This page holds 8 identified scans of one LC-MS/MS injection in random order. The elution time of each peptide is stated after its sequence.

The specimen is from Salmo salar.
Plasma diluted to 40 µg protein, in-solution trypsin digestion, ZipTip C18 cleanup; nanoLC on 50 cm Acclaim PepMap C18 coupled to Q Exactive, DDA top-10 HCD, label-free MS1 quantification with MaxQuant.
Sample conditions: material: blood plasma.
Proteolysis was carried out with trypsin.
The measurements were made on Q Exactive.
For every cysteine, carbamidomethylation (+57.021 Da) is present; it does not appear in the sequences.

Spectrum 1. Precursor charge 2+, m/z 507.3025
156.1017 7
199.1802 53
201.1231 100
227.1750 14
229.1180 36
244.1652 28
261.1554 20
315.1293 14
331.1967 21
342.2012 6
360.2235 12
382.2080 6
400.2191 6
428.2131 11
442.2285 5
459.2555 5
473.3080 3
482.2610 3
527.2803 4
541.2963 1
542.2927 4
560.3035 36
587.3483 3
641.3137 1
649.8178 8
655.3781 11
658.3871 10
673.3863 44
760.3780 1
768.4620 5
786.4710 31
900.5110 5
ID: LLEANLVNK
Assignment confidence: almost certain
Fragment assignments:
| m/z | ion |
|---|---|
| 261.1554 | y2+ +NK |
| 360.2235 | y3+ +V |
| 473.3080 | y4+ +L |
| 587.3483 | y5+ +N |
| 658.3871 | y6+ +A |
| 900.5110 | y8+ +LE |
| 227.1750 | b2+ +LL |
| 541.2963 | b5+ +EAN |
| 199.1802 | a2+ |
| 315.1293 | internal-EAN |
| 428.2131 | internal-LEAN |
tR = 52.4 min

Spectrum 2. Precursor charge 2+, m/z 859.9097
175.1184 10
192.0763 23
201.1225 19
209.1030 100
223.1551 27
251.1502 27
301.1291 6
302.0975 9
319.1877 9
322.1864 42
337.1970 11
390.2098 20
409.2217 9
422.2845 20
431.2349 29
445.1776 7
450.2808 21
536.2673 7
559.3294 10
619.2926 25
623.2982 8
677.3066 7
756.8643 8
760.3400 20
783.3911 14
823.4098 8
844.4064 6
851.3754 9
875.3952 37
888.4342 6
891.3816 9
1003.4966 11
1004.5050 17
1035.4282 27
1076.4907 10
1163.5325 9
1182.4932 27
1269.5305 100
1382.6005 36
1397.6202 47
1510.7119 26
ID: KAHISFCPTMDQQR
Assignment confidence: almost certain
Fragment assignments:
| m/z | ion |
|---|---|
| 175.1184 | y1+ +R |
| 431.2349 | y3+ +QQ |
| 677.3066 | y5+ +MD |
| 875.3952 | y7+ +PT |
| 1035.4282 | y8+ +C |
| 1182.4932 | y9+ +F |
| 1269.5305 | y10+ +S |
| 1382.6005 | y11+ +I |
| 760.3400 | y12++ +H |
| 337.1970 | b3+ +KAH |
| 450.2808 | b4+ +I |
| 844.4064 | b7+ +SFC |
| 319.1877 | b3-H2O+ |
| 422.2845 | a4+ |
| 322.1864 | internal-AHI |
tR = 37.3 min

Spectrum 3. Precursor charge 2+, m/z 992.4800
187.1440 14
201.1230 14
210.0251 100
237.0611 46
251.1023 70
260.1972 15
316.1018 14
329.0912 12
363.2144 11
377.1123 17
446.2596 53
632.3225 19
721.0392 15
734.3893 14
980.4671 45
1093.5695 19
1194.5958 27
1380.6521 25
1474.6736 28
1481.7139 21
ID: VKCDTWTINSFADGEIK
Assignment confidence: almost certain
Fragment assignments:
| m/z | ion |
|---|---|
| 260.1972 | y2+ +IK |
| 446.2596 | y4+ +GE |
| 632.3225 | y6+ +AD |
| 980.4671 | y9+ +NSF |
| 1093.5695 | y10+ +I |
| 1194.5958 | y11+ +T |
| 1380.6521 | y12+ +W |
| 1481.7139 | y13+ +T |
| 377.1123 | internal-CDT |
tR = 82.2 min

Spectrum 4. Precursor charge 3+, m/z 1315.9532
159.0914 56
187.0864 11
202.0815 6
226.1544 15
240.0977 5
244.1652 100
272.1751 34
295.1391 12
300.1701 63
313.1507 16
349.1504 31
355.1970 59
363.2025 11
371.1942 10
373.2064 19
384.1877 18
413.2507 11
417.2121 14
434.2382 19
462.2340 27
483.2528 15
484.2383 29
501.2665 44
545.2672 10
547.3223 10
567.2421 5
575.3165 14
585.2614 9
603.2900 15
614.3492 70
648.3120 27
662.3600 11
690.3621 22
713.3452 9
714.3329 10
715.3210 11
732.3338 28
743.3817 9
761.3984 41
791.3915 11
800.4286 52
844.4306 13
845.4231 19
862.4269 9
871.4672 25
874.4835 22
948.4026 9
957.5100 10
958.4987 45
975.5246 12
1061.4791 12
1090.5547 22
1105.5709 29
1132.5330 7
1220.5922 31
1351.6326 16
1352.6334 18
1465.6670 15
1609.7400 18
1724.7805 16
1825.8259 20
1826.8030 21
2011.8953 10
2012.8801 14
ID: IWLGGYALTDPSQASNFLWTDGSNMDFSAWIQEPK
Assignment confidence: almost certain
Fragment assignments:
| m/z | ion |
|---|---|
| 244.1652 | y2+ +PK |
| 373.2064 | y3+ +E |
| 501.2665 | y4+ +Q |
| 614.3492 | y5+ +I |
| 800.4286 | y6+ +W |
| 871.4672 | y7+ +A |
| 958.4987 | y8+ +S |
| 1105.5709 | y9+ +F |
| 1220.5922 | y10+ +D |
| 1351.6326 | y11+ +M |
| 1465.6670 | y12+ +N |
| 1609.7400 | y14+ +GS |
| 1825.8259 | y16+ +TD |
| 2011.8953 | y17+ +W |
| 300.1701 | b2+ +IW |
| 413.2507 | b3+ +L |
| 690.3621 | b6+ +GGY |
| 761.3984 | b7+ +A |
| 874.4835 | b8+ +L |
| 975.5246 | b9+ +T |
| 1090.5547 | b10+ +D |
| 226.1544 | y2-H2O+ |
| 355.1970 | y3-H2O+ |
| 483.2528 | y4-H2O+ |
| 484.2383 | y4-NH3+ |
| 743.3817 | b7-H2O+ |
| 957.5100 | b9-H2O+ |
| 272.1751 | a2+ |
| 202.0815 | internal-SN |
| 295.1391 | internal-PSQ-H2O |
| 313.1507 | internal-PSQ |
| 349.1504 | internal-SNF |
| 371.1942 | internal-IQE |
| 384.1877 | internal-PSQA |
| 462.2340 | internal-SNFL |
| 585.2614 | internal-PSQASN |
| 159.0914 | imm(W) |
| 1352.6334 | y11+ 13C |
tR = 158.7 min

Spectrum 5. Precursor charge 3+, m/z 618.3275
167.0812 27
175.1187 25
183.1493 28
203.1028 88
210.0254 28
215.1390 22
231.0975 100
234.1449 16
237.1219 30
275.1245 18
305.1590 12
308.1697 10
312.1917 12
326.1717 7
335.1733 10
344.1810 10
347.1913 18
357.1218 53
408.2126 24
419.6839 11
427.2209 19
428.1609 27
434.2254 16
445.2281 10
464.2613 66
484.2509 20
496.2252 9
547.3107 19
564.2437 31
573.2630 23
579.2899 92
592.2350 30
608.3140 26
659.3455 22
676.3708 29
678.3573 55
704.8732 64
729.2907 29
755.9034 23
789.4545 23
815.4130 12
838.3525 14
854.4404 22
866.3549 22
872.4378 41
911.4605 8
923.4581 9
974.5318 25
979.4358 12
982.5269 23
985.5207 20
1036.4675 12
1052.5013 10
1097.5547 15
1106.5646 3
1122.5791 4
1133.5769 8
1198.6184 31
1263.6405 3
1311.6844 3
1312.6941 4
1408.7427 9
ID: TEITPLTDKIQEHAEK
Assignment confidence: almost certain
Fragment assignments:
| m/z | ion |
|---|---|
| 347.1913 | y3+ +AEK |
| 484.2509 | y4+ +H |
| 854.4404 | y7+ +IQE |
| 982.5269 | y8+ +K |
| 1097.5547 | y9+ +D |
| 1311.6844 | y11+ +LT |
| 1408.7427 | y12+ +P |
| 704.8732 | y12++ |
| 231.0975 | b2+ +TE |
| 344.1810 | b3+ +I |
| 445.2281 | b4+ +T |
| 326.1717 | b3-H2O+ |
| 427.2209 | b4-H2O+ |
| 203.1028 | a2+ |
| 312.1917 | internal-ITP |
| 1312.6941 | y11+ 13C |
tR = 47.7 min

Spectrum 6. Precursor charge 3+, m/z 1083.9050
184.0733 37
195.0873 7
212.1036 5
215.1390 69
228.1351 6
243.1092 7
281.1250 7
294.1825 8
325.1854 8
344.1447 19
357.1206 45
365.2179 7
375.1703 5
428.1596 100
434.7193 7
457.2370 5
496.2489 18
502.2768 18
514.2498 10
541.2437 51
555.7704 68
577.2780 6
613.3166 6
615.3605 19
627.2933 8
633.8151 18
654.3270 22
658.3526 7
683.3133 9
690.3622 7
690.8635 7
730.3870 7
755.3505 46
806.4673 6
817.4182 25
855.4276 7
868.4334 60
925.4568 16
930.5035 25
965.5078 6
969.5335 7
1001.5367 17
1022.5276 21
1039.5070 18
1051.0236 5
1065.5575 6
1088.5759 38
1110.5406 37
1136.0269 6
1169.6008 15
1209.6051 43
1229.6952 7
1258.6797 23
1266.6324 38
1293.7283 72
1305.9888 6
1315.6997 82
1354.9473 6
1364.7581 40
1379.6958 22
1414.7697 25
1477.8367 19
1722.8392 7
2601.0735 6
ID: HGSTIMGAIGNAVGLIDDLVGGLSALSDLHAFK
Assignment confidence: almost certain
Fragment assignments:
| m/z | ion |
|---|---|
| 294.1825 | y2+ +FK |
| 365.2179 | y3+ +A |
| 502.2768 | y4+ +H |
| 615.3605 | y5+ +L |
| 730.3870 | y6+ +D |
| 817.4182 | y7+ +S |
| 930.5035 | y8+ +L |
| 1001.5367 | y9+ +A |
| 1088.5759 | y10+ +S |
| 1258.6797 | y12+ +GL |
| 1315.6997 | y13+ +G |
| 658.3526 | y13++ |
| 1414.7697 | y14+ +V |
| 195.0873 | b2+ +HG |
| 496.2489 | b5+ +STI |
| 627.2933 | b6+ +M |
| 755.3505 | b8+ +GA |
| 868.4334 | b9+ +I |
| 434.7193 | b9++ |
| 925.4568 | b10+ +G |
| 1039.5070 | b11+ +N |
| 1110.5406 | b12+ +A |
| 555.7704 | b12++ |
| 1209.6051 | b13+ +V |
| 1266.6324 | b14+ +G |
| 633.8151 | b14++ |
| 1379.6958 | b15+ +L |
| 690.3622 | b15++ |
| 1722.8392 | b18+ +IDD |
| 457.2370 | y8-NH3++ |
| 215.1390 | internal-TI |
| 228.1351 | internal-AVG |
| 243.1092 | internal-GNA |
| 344.1447 | internal-IDD |
| 690.8635 | b15++ 13C |
tR = 161.7 min

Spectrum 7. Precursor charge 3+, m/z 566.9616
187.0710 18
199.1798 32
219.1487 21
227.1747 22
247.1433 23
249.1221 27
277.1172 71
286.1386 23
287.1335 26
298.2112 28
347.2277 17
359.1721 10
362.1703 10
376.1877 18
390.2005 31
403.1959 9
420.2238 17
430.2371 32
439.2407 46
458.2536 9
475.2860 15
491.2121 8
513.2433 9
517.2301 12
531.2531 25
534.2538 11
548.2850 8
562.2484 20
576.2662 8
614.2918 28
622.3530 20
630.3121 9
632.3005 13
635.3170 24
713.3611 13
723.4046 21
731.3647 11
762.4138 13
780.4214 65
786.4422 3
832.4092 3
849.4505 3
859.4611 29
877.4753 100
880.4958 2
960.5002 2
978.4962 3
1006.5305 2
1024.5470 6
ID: ADVFELFPGTFQTVK
Assignment confidence: almost certain
Fragment assignments:
| m/z | ion |
|---|---|
| 347.2277 | y3+ +TVK |
| 475.2860 | y4+ +Q |
| 622.3530 | y5+ +F |
| 723.4046 | y6+ +T |
| 780.4214 | y7+ +G |
| 877.4753 | y8+ +P |
| 439.2407 | y8++ |
| 1024.5470 | y9+ +F |
| 187.0710 | b2+ +AD |
| 286.1386 | b3+ +V |
| 562.2484 | b5+ +FE |
| 762.4138 | y7-H2O+ |
| 859.4611 | y8-H2O+ |
| 430.2371 | y8-H2O++ |
| 1006.5305 | y9-H2O+ |
| 534.2538 | a5+ |
| 219.1487 | internal-VF-CO |
| 247.1433 | internal-VF |
| 249.1221 | internal-TF |
| 277.1172 | internal-FE |
| 362.1703 | internal-DVF |
| 376.1877 | internal-VFE |
| 390.2005 | internal-FEL |
| 403.1959 | internal-FPGT |
| 491.2121 | internal-DVFE |
| 531.2531 | internal-PGTFQ |
| 632.3005 | internal-PGTFQT |
tR = 121.7 min

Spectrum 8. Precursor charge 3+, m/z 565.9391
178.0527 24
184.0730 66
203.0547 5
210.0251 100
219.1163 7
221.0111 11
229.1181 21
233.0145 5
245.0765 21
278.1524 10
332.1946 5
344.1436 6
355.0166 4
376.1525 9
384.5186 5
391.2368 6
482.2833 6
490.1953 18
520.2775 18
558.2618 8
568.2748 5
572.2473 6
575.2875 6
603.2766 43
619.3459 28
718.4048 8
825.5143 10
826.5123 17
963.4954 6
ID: M(+15.99)VENIMDEVVEIMK
Assignment confidence: almost certain
Fragment assignments:
| m/z | ion |
|---|---|
| 278.1524 | y2+ +MK |
| 391.2368 | y3+ +I |
| 520.2775 | y4+ +E |
| 619.3459 | y5+ +V |
| 376.1525 | b3+ +M(+15.99)VE |
| 490.1953 | b4+ +N |
| 603.2766 | b5+ +I |
| 219.1163 | a2+ |
| 575.2875 | a5+ |
| 344.1436 | internal-DEV |
tR = 130.3 min